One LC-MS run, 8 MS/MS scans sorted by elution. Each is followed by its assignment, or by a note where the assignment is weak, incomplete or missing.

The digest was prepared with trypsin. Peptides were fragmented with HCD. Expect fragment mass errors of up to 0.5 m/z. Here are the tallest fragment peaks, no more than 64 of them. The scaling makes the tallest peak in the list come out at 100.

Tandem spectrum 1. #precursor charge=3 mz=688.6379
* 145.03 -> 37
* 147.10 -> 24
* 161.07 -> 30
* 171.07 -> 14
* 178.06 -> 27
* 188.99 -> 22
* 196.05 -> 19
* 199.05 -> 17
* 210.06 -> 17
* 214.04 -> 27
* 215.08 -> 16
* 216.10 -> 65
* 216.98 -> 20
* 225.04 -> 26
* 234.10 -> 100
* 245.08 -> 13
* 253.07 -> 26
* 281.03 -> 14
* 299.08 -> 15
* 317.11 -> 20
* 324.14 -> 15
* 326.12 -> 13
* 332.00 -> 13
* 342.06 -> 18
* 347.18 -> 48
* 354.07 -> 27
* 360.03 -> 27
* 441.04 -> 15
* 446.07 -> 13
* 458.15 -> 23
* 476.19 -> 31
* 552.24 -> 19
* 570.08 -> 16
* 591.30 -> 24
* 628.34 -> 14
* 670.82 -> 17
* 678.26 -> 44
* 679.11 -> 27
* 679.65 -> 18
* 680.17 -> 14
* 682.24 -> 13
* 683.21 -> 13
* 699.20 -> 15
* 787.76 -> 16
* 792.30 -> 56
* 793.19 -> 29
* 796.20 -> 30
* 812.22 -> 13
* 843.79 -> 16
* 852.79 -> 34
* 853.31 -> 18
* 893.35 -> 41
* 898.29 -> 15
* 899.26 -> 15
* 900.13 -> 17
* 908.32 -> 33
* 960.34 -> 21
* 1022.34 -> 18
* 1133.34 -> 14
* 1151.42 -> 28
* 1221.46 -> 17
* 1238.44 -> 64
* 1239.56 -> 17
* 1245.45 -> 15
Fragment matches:
ion	m/z
y2	234.10
y2-H2O	216.10
y11	1238.44
y7	792.30
y3	347.18
y6	678.26
y8	893.35
b1	145.03
y15++	852.79
y4	476.19
y14++	796.20
y7 M+1	793.19
y10	1151.42
b2-H2O	214.04
b3	360.03
y1	147.10
y5	591.30
y4-H2O	458.15
y17++	960.34
y9	1022.34
b3-H2O	342.06
y11 M+1	1239.56
y11-NH3	1221.46
a3	332.00
ID: [Carbamyl]-TSQLTDHSEETNSDELSK
Confidence: strong

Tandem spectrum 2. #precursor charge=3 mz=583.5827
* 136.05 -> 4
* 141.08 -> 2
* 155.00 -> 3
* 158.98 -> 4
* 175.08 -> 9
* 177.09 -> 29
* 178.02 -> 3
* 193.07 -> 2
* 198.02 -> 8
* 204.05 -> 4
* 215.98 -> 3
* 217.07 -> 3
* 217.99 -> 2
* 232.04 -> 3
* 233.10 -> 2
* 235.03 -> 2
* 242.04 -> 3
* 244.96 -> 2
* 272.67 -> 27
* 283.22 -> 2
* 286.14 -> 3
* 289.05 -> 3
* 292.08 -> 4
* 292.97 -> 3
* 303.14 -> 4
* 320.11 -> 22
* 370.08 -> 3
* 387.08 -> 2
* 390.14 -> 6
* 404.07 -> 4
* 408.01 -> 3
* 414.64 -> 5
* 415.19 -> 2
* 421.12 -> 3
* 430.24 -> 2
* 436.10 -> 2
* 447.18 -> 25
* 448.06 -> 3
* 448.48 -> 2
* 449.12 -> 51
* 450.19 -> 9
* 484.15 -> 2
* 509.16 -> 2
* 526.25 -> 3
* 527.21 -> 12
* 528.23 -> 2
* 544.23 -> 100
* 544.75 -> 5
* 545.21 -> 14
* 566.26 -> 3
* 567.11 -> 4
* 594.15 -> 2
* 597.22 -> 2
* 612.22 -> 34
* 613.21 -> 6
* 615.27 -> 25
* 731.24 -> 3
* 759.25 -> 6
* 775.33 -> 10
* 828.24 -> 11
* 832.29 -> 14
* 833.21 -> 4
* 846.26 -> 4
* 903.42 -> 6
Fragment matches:
ion	m/z
y5	544.23
b3	449.12
b4	612.22
a1	177.09
y5++	272.67
y6	615.27
y4	447.18
b2	320.11
y8	832.29
y5-NH3	527.21
b6-H2O	828.24
y7	775.33
y1	175.08
b3 M+1	450.19
b5	759.25
y3	390.14
b4 M+1	613.21
y9	903.42
a2	292.08
y2	303.14
immonium Y	136.05
y8 M+1	833.21
b6	846.26
a3	421.12
y5-H2O	526.25
y4 M+1	448.06
y2-NH3	286.14
y5-NH3 M+1	528.23
y6-H2O	597.22
ID: [Carbamidomethyl]-FDEYFSAGC[Carbamidomethyl]APGSQR
Confidence: moderate

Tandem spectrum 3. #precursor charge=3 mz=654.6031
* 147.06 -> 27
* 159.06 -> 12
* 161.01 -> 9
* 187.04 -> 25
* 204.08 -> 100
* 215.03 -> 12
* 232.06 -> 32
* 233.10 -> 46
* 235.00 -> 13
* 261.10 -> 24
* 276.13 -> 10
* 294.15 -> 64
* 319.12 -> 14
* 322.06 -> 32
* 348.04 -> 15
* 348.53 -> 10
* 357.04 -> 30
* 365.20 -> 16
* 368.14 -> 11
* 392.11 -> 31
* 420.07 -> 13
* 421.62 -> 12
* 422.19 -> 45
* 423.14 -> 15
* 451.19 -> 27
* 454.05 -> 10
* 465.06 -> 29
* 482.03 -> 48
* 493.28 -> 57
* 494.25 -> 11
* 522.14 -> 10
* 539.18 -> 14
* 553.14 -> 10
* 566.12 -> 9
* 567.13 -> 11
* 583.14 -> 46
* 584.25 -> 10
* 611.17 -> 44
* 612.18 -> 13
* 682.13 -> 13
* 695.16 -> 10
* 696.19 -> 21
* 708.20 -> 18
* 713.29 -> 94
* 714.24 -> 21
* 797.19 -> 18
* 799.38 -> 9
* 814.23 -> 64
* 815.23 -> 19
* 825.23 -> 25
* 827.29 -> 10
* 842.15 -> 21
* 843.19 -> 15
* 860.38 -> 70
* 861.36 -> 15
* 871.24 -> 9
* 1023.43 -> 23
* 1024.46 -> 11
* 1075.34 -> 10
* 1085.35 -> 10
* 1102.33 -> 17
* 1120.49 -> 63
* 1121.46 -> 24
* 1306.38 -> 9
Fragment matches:
ion	m/z
a2	204.08
y7	713.29
y8	860.38
a7	814.23
y2	294.15
y10	1120.49
y5	493.28
y4	422.19
b2	232.06
b3	392.11
b6++ or y7++	357.04
y1	147.06
y10 M+1	1121.46
y9	1023.43
b7	842.15
b6-NH3 or y7-NH3	696.19
y7 M+1	714.24
b9	1102.33
y3	365.20
y8 M+1	861.36
b7 M+1	843.19
y4 M+1	423.14
y9 M+1	1024.46
y5 M+1	494.25
y2-H2O	276.13
b6-H2O	695.16
b9-NH3	1085.35
b14++	799.38
b11	1306.38
ID: C[Carbamidomethyl]AC[Carbamidomethyl]SN[Ammonia-loss]HEPYFGYAGAFK
Confidence: moderate

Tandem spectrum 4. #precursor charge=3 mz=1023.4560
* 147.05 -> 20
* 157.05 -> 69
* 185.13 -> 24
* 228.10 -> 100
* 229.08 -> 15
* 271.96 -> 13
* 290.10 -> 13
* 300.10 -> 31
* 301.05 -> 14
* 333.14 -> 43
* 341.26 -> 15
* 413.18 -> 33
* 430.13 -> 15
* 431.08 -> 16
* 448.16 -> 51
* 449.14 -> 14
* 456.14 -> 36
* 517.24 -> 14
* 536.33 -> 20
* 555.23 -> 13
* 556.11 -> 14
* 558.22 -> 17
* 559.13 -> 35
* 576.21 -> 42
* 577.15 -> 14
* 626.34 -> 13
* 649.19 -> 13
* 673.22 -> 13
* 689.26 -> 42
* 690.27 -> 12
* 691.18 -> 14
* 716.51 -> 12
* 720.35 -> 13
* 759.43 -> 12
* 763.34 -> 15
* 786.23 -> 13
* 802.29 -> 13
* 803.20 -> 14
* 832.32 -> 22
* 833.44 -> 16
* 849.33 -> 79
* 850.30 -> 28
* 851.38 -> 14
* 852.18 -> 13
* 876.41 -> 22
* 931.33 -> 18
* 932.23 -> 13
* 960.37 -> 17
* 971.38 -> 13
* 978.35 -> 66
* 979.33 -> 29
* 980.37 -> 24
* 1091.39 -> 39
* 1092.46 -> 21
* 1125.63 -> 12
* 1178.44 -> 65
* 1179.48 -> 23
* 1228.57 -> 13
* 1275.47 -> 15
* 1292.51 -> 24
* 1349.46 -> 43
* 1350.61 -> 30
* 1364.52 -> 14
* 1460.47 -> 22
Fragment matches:
ion	m/z
b2	228.10
y7	849.33
b1	157.05
y8	978.35
y10	1178.44
y4	448.16
y3	333.14
y12	1349.46
y6	689.26
y5	576.21
y9	1091.39
b4	456.14
y5-NH3	559.13
y12 M+1	1350.61
y8 M+1	979.33
y7 M+1	850.30
y11	1292.51
y10 M+1	1179.48
y7-NH3	832.32
b8	876.41
y9 M+1	1092.46
y1	147.05
y8-H2O	960.37
y5-H2O	558.22
y4-NH3	431.08
b7	763.34
b3	341.26
y4-H2O	430.13
y11-NH3	1275.47
y5 M+1	577.15
y23++	1364.52
y4 M+1	449.14
b5	555.23
b6	626.34
y25+++	971.38
y6 M+1	690.27
b12++	716.51
ID: [Carbamyl]-LALDVAHIHEEC[Carbamidomethyl]C[Carbamidomethyl]QGNSLEC[Carbamidomethyl]LQDGEK
Confidence: strong

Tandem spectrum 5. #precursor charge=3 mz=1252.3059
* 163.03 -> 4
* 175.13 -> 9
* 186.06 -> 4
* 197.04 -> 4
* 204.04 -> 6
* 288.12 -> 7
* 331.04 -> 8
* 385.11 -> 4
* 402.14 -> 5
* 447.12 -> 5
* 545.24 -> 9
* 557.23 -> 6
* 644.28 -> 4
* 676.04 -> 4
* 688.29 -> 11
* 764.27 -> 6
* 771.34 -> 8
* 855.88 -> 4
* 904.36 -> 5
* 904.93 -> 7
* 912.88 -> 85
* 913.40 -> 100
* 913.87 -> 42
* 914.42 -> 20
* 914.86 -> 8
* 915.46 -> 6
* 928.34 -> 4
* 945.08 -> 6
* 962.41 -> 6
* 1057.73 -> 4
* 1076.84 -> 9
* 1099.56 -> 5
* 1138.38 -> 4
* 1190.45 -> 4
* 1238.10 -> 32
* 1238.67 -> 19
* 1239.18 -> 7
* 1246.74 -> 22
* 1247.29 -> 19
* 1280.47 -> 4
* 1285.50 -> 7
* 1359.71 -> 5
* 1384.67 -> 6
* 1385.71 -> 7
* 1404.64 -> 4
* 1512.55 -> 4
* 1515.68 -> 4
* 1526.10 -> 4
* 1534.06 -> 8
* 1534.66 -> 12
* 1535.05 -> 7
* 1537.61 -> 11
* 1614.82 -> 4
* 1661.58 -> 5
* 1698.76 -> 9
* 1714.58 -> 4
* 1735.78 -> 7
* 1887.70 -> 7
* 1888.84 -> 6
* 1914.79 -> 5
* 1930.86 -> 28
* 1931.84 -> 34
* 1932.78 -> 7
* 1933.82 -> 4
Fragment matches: none
ID: unassigned

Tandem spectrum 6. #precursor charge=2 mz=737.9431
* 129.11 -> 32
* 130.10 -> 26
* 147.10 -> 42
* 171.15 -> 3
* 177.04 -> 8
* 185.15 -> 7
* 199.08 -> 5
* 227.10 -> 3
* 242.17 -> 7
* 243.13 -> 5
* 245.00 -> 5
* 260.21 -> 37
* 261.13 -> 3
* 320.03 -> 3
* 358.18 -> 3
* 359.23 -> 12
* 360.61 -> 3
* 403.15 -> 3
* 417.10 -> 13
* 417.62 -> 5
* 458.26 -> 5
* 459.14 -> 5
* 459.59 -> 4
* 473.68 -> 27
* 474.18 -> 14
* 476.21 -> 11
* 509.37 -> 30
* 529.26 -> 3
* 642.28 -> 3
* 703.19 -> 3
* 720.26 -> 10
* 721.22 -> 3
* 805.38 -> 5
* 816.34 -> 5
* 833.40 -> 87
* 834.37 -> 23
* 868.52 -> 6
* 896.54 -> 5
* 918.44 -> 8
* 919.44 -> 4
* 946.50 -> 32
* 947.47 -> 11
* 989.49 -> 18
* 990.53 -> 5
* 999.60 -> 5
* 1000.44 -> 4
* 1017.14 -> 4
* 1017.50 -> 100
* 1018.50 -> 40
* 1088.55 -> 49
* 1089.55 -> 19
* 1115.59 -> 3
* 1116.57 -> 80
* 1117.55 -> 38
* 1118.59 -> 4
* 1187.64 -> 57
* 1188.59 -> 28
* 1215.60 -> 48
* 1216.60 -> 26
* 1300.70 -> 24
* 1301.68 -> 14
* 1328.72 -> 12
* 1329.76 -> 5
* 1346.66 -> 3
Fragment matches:
ion	m/z
b8	1017.50
b6	833.40
b9	1116.57
b10	1215.60
y1	147.10
b8 M+1	1018.50
b9 M+1	1117.55
y2	260.21
y1-H2O	129.11
b7	946.50
b8++	509.37
b7++	473.68
b10 M+1	1216.60
a11	1300.70
b6 M+1	834.37
a8	989.49
b6++	417.10
b11	1328.72
y3	359.23
b7 M+1	947.47
b3	476.21
b5	720.26
a1	177.04
a7	918.44
y2-H2O	242.17
b11 M+1	1329.76
a6	805.38
b6-NH3	816.34
y6	642.28
y5	529.26
b5-NH3	703.19
b2	320.03
b5 M+1	721.22
ID: [Carbamidomethyl]-FDRPFLIAVVLK
Confidence: weak
Next best: FD[Carbamidomethyl]RPFLIAVVLK - very weak
These differ only in where the modification sits.

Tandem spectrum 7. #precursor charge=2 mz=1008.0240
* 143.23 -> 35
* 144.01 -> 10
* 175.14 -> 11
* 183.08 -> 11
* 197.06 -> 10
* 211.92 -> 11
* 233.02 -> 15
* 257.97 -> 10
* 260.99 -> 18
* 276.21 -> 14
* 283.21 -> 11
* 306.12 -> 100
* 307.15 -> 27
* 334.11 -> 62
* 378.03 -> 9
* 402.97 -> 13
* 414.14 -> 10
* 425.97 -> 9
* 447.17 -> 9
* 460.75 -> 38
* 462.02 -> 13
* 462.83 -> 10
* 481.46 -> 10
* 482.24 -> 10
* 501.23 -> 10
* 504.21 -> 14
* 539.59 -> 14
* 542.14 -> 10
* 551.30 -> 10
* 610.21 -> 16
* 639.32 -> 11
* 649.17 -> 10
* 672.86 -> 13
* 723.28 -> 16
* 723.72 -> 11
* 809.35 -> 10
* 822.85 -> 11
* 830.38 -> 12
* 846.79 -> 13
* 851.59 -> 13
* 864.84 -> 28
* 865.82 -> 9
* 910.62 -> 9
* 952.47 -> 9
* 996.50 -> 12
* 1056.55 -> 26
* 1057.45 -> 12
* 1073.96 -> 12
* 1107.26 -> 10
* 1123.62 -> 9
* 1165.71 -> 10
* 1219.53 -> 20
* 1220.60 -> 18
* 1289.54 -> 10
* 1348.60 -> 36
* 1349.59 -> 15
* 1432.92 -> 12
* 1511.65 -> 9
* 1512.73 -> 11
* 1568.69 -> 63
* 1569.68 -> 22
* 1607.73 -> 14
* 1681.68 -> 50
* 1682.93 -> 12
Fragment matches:
ion	m/z
a2	306.12
y13	1568.69
b2	334.11
y14	1681.68
y11	1348.60
y9	1056.55
y13 M+1	1569.68
y10	1219.53
y10 M+1	1220.60
y6	723.28
y5	610.21
y11 M+1	1349.59
b4	504.21
y9 M+1	1057.45
a5	639.32
y1	175.14
y4	482.24
b5-H2O	649.17
b3	447.17
y12	1511.65
ID: [Carbamidomethyl]-LYLGYEYFSVIQHLGR
Confidence: moderate

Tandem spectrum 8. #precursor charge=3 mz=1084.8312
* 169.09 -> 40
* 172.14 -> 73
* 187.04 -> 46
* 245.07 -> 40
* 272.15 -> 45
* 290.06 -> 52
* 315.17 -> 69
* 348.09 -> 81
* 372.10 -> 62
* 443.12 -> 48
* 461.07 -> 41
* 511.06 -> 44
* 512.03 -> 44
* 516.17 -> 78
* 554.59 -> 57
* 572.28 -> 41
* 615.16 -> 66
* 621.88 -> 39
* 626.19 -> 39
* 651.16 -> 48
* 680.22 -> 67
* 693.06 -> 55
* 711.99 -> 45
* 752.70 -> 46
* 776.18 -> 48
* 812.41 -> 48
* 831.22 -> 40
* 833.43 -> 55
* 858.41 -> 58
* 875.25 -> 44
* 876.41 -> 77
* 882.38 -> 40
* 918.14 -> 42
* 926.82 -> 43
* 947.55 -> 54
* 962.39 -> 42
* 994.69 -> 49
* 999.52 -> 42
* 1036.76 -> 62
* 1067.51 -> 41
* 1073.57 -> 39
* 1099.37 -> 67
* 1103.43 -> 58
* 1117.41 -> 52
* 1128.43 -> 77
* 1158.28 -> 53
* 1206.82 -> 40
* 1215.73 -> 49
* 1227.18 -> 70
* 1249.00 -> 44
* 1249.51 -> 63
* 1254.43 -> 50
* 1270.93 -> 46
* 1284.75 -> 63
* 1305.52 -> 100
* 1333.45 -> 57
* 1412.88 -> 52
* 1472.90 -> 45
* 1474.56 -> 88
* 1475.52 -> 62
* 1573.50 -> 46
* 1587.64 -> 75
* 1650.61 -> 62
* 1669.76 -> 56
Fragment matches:
ion	m/z
y12	1474.56
y3	348.09
y13	1587.64
b1	172.14
y12 M+1	1475.52
b15++	833.43
b17++	947.55
y9	1117.41
b3++	187.04
b8	875.25
y4	461.07
y21+++	831.22
ID: [Carbamyl]-KNSGDGC[Carbamidomethyl]LESQLSVFLDEIC[Carbamidomethyl]HETELSNK
Confidence: very weak